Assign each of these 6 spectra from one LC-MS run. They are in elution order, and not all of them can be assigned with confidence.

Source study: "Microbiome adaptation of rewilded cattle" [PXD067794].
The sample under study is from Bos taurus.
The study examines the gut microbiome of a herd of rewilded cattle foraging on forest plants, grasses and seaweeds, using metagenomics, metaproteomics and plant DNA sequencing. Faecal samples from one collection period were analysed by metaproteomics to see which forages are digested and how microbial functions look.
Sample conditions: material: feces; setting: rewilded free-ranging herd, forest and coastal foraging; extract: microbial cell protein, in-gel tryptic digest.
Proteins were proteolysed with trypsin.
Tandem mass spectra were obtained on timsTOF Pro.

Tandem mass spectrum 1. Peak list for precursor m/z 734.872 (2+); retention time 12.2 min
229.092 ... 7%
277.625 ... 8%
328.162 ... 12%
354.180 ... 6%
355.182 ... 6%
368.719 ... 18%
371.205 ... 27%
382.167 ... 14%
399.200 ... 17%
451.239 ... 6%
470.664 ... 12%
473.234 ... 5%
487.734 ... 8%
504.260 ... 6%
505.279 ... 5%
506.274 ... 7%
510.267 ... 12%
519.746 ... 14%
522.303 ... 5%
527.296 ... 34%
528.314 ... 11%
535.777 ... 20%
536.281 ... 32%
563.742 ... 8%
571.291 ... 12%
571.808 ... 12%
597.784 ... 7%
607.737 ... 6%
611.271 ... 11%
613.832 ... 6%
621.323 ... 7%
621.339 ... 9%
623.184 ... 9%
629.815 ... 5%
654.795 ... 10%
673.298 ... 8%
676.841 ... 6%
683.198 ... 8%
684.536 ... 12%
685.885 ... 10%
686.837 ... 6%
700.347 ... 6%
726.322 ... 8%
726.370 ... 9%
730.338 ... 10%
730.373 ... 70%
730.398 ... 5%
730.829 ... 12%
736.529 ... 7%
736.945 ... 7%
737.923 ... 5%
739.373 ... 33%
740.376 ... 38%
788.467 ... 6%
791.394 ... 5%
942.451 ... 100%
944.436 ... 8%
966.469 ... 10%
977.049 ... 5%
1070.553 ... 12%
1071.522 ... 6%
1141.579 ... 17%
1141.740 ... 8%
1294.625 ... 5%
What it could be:
#1 GGNVAKPDPEVTER (confidence 90%)
Modifications: none
Molecular formula: C61H101N19O23
Backbone bonds with an ion: 6 of 13
Source protein: Hemopexin (HPX, Q3SZV7)
Species: Bos taurus
Residues the ladder does not order: G1-N3, P7-D8, P9-E13
Ions assigned:
229.092 ... 7% b3
277.625 ... 8% unknown
328.162 ... 12% b4
354.180 ... 6% unknown
355.182 ... 6% unknown
368.719 ... 18% unknown
371.205 ... 27% a5
382.167 ... 14% b5-NH3
399.200 ... 17% b5
451.239 ... 6% unknown
470.664 ... 12% unknown
473.234 ... 5% unknown
487.734 ... 8% unknown
504.260 ... 6% unknown
505.279 ... 5% unknown
506.274 ... 7% unknown
510.267 ... 12% b6-NH3
519.746 ... 14% unknown
522.303 ... 5% unknown
527.296 ... 34% b6
528.314 ... 11% unknown
535.777 ... 20% y9(2+)
536.281 ... 32% unknown
563.742 ... 8% unknown
571.291 ... 12% y10(2+)
571.808 ... 12% unknown
597.784 ... 7% unknown
607.737 ... 6% unknown
611.271 ... 11% unknown
613.832 ... 6% unknown
621.323 ... 7% unknown
621.339 ... 9% unknown
623.184 ... 9% unknown
629.815 ... 5% unknown
654.795 ... 10% unknown
673.298 ... 8% unknown
676.841 ... 6% unknown
683.198 ... 8% unknown
684.536 ... 12% unknown
685.885 ... 10% unknown
686.837 ... 6% unknown
700.347 ... 6% unknown
726.322 ... 8% unknown
726.370 ... 9% prec-NH3(2+)
730.338 ... 10% unknown
730.373 ... 70% y6
730.398 ... 5% unknown
730.829 ... 12% unknown
736.529 ... 7% unknown
736.945 ... 7% unknown
737.923 ... 5% unknown
739.373 ... 33% b8
740.376 ... 38% unknown
788.467 ... 6% unknown
791.394 ... 5% unknown
942.451 ... 100% y8
944.436 ... 8% unknown
966.469 ... 10% unknown
977.049 ... 5% unknown
1070.553 ... 12% y9
1071.522 ... 6% unknown
1141.579 ... 17% y10
1141.740 ... 8% unknown
1294.625 ... 5% b13

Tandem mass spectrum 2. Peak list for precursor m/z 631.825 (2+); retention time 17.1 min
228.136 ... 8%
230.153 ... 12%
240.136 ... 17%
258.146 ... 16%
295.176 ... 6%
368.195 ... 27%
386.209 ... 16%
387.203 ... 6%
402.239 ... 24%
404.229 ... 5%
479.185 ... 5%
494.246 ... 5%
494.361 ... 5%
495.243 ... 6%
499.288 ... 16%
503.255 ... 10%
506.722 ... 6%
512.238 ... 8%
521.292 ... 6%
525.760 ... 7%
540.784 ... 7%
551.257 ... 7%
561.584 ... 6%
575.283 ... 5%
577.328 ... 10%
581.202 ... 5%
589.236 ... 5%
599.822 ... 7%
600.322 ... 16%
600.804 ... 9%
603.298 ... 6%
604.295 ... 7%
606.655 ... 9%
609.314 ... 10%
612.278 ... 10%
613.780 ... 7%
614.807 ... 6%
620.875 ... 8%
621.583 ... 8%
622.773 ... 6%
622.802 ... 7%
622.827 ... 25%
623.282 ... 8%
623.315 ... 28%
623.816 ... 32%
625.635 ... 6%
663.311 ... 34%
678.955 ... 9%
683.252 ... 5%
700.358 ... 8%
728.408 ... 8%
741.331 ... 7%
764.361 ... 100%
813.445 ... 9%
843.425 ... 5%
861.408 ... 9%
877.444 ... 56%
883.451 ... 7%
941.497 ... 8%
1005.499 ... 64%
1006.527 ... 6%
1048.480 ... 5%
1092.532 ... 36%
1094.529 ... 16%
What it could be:
#1 [+57.0215]-ISQLTNM[+15.9949]GPTK (confidence 70%)
Ions assigned:
228.136 ... 8% unknown
230.153 ... 12% a2
240.136 ... 17% b2-H2O
258.146 ... 16% b2
295.176 ... 6% unknown
368.195 ... 27% b3-H2O
386.209 ... 16% b3
387.203 ... 6% unknown
402.239 ... 24% y4
404.229 ... 5% unknown
479.185 ... 5% unknown
494.246 ... 5% y9-H2O(2+)
494.361 ... 5% unknown
495.243 ... 6% unknown
499.288 ... 16% b4
503.255 ... 10% y9(2+)
506.722 ... 6% unknown
512.238 ... 8% unknown
521.292 ... 6% unknown
525.760 ... 7% unknown
540.784 ... 7% unknown
551.257 ... 7% unknown
561.584 ... 6% unknown
575.283 ... 5% unknown
577.328 ... 10% unknown
581.202 ... 5% unknown
589.236 ... 5% unknown
599.822 ... 7% prec-CH4SO(2+)
600.322 ... 16% unknown
600.804 ... 9% unknown
603.298 ... 6% unknown
604.295 ... 7% unknown
606.655 ... 9% unknown
609.314 ... 10% unknown
612.278 ... 10% unknown
613.780 ... 7% unknown
614.807 ... 6% unknown
620.875 ... 8% unknown
621.583 ... 8% unknown
622.773 ... 6% unknown
622.802 ... 7% unknown
622.827 ... 25% prec-H2O(2+)
623.282 ... 8% unknown
623.315 ... 28% prec-NH3(2+)
623.816 ... 32% prec-NH3(2+) iso1
625.635 ... 6% unknown
663.311 ... 34% y6
678.955 ... 9% unknown
683.252 ... 5% unknown
700.358 ... 8% y7-CH4SO
728.408 ... 8% unknown
741.331 ... 7% unknown
764.361 ... 100% y7
813.445 ... 9% y8-CH4SO
843.425 ... 5% unknown
861.408 ... 9% b7
877.444 ... 56% y8
883.451 ... 7% unknown
941.497 ... 8% unknown
1005.499 ... 64% y9
1006.527 ... 6% unknown
1048.480 ... 5% unknown
1092.532 ... 36% y10
1094.529 ... 16% unknown

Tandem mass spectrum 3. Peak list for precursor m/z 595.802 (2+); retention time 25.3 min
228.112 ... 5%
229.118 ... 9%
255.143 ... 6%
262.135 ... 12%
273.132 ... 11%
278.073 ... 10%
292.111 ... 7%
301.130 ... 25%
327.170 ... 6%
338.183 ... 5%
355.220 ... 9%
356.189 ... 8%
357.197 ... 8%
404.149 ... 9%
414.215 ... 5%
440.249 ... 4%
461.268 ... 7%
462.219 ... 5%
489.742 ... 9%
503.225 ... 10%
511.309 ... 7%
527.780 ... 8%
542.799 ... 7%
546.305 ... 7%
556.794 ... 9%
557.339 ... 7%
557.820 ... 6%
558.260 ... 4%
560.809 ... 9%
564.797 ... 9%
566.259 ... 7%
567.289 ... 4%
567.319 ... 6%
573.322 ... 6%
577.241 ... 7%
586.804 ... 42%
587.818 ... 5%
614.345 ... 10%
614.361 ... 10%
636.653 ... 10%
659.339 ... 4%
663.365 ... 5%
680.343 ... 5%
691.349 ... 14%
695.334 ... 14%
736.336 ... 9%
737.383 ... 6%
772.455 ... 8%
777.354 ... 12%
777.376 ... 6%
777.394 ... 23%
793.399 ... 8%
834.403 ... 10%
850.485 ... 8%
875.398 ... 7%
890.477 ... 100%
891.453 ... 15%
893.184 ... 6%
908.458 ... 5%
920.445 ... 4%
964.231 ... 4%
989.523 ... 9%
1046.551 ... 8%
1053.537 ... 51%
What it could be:
#1 HYLM[+31.9898]LQTPR (confidence 90%)
Modifications: dioxidation on M4
Molecular formula: C52H83N15O15S
Backbone bonds with an ion: 4 of 8
Source protein: MGC140461 protein (MGC140461, A4IF76)
Species: Bos taurus
Residues the ladder does not order: L5-R9
Ions assigned:
228.112 ... 5% unknown
229.118 ... 9% unknown
255.143 ... 6% y2-NH3
262.135 ... 12% unknown
273.132 ... 11% a2
278.073 ... 10% unknown
292.111 ... 7% unknown
301.130 ... 25% b2
327.170 ... 6% unknown
338.183 ... 5% unknown
355.220 ... 9% unknown
356.189 ... 8% y3-NH3
357.197 ... 8% unknown
404.149 ... 9% unknown
414.215 ... 5% b3
440.249 ... 4% internal LQTP
461.268 ... 7% unknown
462.219 ... 5% unknown
489.742 ... 9% unknown
503.225 ... 10% unknown
511.309 ... 7% unknown
527.780 ... 8% unknown
542.799 ... 7% unknown
546.305 ... 7% unknown
556.794 ... 9% unknown
557.339 ... 7% unknown
557.820 ... 6% unknown
558.260 ... 4% unknown
560.809 ... 9% unknown
564.797 ... 9% unknown
566.259 ... 7% unknown
567.289 ... 4% unknown
567.319 ... 6% unknown
573.322 ... 6% unknown
577.241 ... 7% b4
586.804 ... 42% prec-H2O(2+)
587.818 ... 5% unknown
614.345 ... 10% unknown
614.361 ... 10% y5
636.653 ... 10% unknown
659.339 ... 4% unknown
663.365 ... 5% unknown
680.343 ... 5% unknown
691.349 ... 14% unknown
695.334 ... 14% unknown
736.336 ... 9% unknown
737.383 ... 6% unknown
772.455 ... 8% unknown
777.354 ... 12% unknown
777.376 ... 6% unknown
777.394 ... 23% y6
793.399 ... 8% unknown
834.403 ... 10% unknown
850.485 ... 8% unknown
875.398 ... 7% unknown
890.477 ... 100% y7
891.453 ... 15% unknown
893.184 ... 6% unknown
908.458 ... 5% unknown
920.445 ... 4% unknown
964.231 ... 4% unknown
989.523 ... 9% unknown
1046.551 ... 8% unknown
1053.537 ... 51% y8

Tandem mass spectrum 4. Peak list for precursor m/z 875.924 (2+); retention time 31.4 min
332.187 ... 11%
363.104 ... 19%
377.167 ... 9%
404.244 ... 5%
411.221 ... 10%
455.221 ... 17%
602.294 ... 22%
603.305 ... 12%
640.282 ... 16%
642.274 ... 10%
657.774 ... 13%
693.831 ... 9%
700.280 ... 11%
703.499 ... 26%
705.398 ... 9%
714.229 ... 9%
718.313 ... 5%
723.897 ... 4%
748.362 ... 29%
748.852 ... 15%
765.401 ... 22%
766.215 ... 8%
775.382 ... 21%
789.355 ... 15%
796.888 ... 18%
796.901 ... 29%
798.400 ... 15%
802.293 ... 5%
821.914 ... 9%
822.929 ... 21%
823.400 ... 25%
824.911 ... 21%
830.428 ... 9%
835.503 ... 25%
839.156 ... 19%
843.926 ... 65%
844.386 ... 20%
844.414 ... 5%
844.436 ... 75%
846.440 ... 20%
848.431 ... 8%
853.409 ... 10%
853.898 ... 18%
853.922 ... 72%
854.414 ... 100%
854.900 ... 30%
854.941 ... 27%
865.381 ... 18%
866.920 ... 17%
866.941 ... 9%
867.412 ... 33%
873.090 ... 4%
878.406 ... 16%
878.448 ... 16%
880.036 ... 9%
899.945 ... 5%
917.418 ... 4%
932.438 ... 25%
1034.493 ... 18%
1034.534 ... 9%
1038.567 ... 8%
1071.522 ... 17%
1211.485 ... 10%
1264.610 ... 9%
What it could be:
#1 [+57.0215]-TPAQFDAEELRAAM[+15.9949]K (confidence 40%)
Ions assigned:
332.187 ... 11% unknown
363.104 ... 19% unknown
377.167 ... 9% unknown
404.244 ... 5% unknown
411.221 ... 10% unknown
455.221 ... 17% b4
602.294 ... 22% b5
603.305 ... 12% unknown
640.282 ... 16% unknown
642.274 ... 10% unknown
657.774 ... 13% unknown
693.831 ... 9% b12(2+)
700.280 ... 11% b6-NH3
703.499 ... 26% unknown
705.398 ... 9% y6
714.229 ... 9% unknown
718.313 ... 5% unknown
723.897 ... 4% unknown
748.362 ... 29% y13(2+)
748.852 ... 15% unknown
765.401 ... 22% unknown
766.215 ... 8% unknown
775.382 ... 21% unknown
789.355 ... 15% unknown
796.888 ... 18% y14(2+)
796.901 ... 29% unknown
798.400 ... 15% unknown
802.293 ... 5% unknown
821.914 ... 9% unknown
822.929 ... 21% unknown
823.400 ... 25% unknown
824.911 ... 21% unknown
830.428 ... 9% unknown
835.503 ... 25% unknown
839.156 ... 19% unknown
843.926 ... 65% prec-CH4SO(2+)
844.386 ... 20% unknown
844.414 ... 5% unknown
844.436 ... 75% unknown
846.440 ... 20% unknown
848.431 ... 8% unknown
853.409 ... 10% unknown
853.898 ... 18% unknown
853.922 ... 72% unknown
854.414 ... 100% unknown
854.900 ... 30% unknown
854.941 ... 27% unknown
865.381 ... 18% unknown
866.920 ... 17% prec-H2O(2+)
866.941 ... 9% unknown
867.412 ... 33% prec-NH3(2+)
873.090 ... 4% unknown
878.406 ... 16% unknown
878.448 ... 16% unknown
880.036 ... 9% unknown
899.945 ... 5% unknown
917.418 ... 4% b8
932.438 ... 25% unknown
1034.493 ... 18% unknown
1034.534 ... 9% y9
1038.567 ... 8% unknown
1071.522 ... 17% unknown
1211.485 ... 10% unknown
1264.610 ... 9% unknown

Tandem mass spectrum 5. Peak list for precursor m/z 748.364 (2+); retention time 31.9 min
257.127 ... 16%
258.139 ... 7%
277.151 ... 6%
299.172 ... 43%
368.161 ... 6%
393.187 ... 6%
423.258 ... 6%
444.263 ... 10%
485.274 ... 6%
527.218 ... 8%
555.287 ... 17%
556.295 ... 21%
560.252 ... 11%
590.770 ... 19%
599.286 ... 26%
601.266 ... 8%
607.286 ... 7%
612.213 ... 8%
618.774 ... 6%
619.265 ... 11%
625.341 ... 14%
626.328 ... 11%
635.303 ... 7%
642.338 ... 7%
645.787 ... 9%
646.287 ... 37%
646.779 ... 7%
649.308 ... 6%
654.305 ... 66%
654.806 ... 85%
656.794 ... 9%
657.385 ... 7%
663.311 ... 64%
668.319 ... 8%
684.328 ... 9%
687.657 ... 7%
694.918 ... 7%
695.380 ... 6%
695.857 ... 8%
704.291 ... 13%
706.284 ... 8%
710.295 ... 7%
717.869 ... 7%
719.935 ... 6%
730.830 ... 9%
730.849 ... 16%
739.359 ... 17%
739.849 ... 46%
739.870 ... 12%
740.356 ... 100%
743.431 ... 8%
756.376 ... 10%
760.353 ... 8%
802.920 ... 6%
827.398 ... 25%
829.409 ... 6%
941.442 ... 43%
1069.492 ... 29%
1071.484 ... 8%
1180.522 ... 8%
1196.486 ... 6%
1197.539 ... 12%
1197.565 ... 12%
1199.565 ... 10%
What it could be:
#1 GLQQQNSDW[+15.9949]YLK (confidence 90%)
Modifications: oxidation on W9
Molecular formula: C66H98N18O22
Backbone bonds with an ion: 8 of 11
Source protein: Ras GTPase-activating-like protein IQGAP1 (IQGAP1, A0A3Q1MIB0)
Species: Bos taurus
Residues the ladder does not order: G1-L2, Y10-K12
Ions assigned:
257.127 ... 16% internal QQ
258.139 ... 7% unknown
277.151 ... 6% unknown
299.172 ... 43% b3
368.161 ... 6% unknown
393.187 ... 6% unknown
423.258 ... 6% y3
444.263 ... 10% unknown
485.274 ... 6% unknown
527.218 ... 8% unknown
555.287 ... 17% b5
556.295 ... 21% unknown
560.252 ... 11% unknown
590.770 ... 19% y9-NH3(2+)
599.286 ... 26% y9(2+)
601.266 ... 8% unknown
607.286 ... 7% unknown
612.213 ... 8% unknown
618.774 ... 6% unknown
619.265 ... 11% unknown
625.341 ... 14% y4
626.328 ... 11% unknown
635.303 ... 7% unknown
642.338 ... 7% unknown
645.787 ... 9% unknown
646.287 ... 37% unknown
646.779 ... 7% unknown
649.308 ... 6% unknown
654.305 ... 66% y10-H2O(2+)
654.806 ... 85% y10-NH3(2+)
656.794 ... 9% unknown
657.385 ... 7% unknown
663.311 ... 64% y10(2+)
668.319 ... 8% unknown
684.328 ... 9% unknown
687.657 ... 7% unknown
694.918 ... 7% unknown
695.380 ... 6% unknown
695.857 ... 8% unknown
704.291 ... 13% unknown
706.284 ... 8% unknown
710.295 ... 7% unknown
717.869 ... 7% unknown
719.935 ... 6% unknown
730.830 ... 9% unknown
730.849 ... 16% unknown
739.359 ... 17% prec-H2O(2+)
739.849 ... 46% prec-NH3(2+)
739.870 ... 12% unknown
740.356 ... 100% y5
743.431 ... 8% unknown
756.376 ... 10% b7
760.353 ... 8% unknown
802.920 ... 6% unknown
827.398 ... 25% y6
829.409 ... 6% unknown
941.442 ... 43% y7
1069.492 ... 29% y8
1071.484 ... 8% unknown
1180.522 ... 8% y9-NH3
1196.486 ... 6% unknown
1197.539 ... 12% unknown
1197.565 ... 12% y9
1199.565 ... 10% unknown

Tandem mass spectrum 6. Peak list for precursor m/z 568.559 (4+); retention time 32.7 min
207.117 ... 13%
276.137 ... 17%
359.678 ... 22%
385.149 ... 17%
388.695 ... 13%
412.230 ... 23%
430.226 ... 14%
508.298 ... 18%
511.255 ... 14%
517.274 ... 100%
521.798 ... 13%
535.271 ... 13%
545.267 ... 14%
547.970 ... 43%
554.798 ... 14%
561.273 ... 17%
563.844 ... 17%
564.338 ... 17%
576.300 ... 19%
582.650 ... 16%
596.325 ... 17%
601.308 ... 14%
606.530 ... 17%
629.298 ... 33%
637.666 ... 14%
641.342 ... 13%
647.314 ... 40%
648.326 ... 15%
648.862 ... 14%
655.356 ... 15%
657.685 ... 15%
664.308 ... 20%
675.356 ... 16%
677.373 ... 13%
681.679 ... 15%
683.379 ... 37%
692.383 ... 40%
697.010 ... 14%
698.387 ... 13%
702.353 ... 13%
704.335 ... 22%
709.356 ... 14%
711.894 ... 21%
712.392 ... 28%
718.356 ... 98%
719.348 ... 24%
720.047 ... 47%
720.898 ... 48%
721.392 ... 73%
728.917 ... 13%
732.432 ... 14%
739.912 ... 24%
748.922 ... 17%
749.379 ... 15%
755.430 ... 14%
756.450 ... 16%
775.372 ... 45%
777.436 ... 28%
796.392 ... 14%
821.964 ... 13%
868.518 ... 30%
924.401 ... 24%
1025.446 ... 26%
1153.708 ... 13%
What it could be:
#1 LTARLEALKEGGGSLAEYH[+57.0215]AK (confidence 20%)
#2 LTARLEALK[+57.0215]EGGGSLAEYHAK (confidence 15%)
Ions assigned (top candidate):
207.117 ... 13% unknown
276.137 ... 17% unknown
359.678 ... 22% unknown
385.149 ... 17% unknown
388.695 ... 13% unknown
412.230 ... 23% y3
430.226 ... 14% unknown
508.298 ... 18% unknown
511.255 ... 14% unknown
517.274 ... 100% unknown
521.798 ... 13% unknown
535.271 ... 13% unknown
545.267 ... 14% y10(2+)
547.970 ... 43% unknown
554.798 ... 14% unknown
561.273 ... 17% unknown
563.844 ... 17% unknown
564.338 ... 17% unknown
576.300 ... 19% unknown
582.650 ... 16% unknown
596.325 ... 17% unknown
601.308 ... 14% unknown
606.530 ... 17% unknown
629.298 ... 33% y12-H2O(2+)
637.666 ... 14% unknown
641.342 ... 13% unknown
647.314 ... 40% unknown
648.326 ... 15% unknown
648.862 ... 14% b13(2+)
655.356 ... 15% unknown
657.685 ... 15% unknown
664.308 ... 20% unknown
675.356 ... 16% unknown
677.373 ... 13% unknown
681.679 ... 15% unknown
683.379 ... 37% b14-H2O(2+)
692.383 ... 40% b14(2+)
697.010 ... 14% unknown
698.387 ... 13% unknown
702.353 ... 13% y13(2+)
704.335 ... 22% y5
709.356 ... 14% unknown
711.894 ... 21% unknown
712.392 ... 28% unknown
718.356 ... 98% unknown
719.348 ... 24% unknown
720.047 ... 47% y20(3+)
720.898 ... 48% unknown
721.392 ... 73% unknown
728.917 ... 13% unknown
732.432 ... 14% unknown
739.912 ... 24% b15-H2O(2+)
748.922 ... 17% b15(2+)
749.379 ... 15% unknown
755.430 ... 14% b7
756.450 ... 16% unknown
775.372 ... 45% y6
777.436 ... 28% unknown
796.392 ... 14% unknown
821.964 ... 13% unknown
868.518 ... 30% b8
924.401 ... 24% unknown
1025.446 ... 26% unknown
1153.708 ... 13% unknown